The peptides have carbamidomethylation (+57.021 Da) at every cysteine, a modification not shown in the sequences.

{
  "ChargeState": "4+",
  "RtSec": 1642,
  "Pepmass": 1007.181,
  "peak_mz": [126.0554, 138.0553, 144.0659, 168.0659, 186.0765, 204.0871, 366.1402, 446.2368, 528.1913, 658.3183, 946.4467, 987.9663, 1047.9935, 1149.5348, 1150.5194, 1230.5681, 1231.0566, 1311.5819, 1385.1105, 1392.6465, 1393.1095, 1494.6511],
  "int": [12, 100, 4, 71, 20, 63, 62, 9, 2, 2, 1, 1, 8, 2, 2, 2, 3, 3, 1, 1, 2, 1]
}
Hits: no reliable match

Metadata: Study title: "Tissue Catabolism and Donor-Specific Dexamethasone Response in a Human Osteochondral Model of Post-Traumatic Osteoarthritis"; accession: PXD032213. The sample material stems from Homo sapiens. Conditions of this sample: material: articular cartilage; clinical group: normal (Collins grade 0-1); treatment: no treatment; time: 21 days culture; medium: low-glucose phenol red-free DMEM. Digestion enzyme: trypsin. Instrument used: Q Exactive HF-X. Fragmentation used: HCD.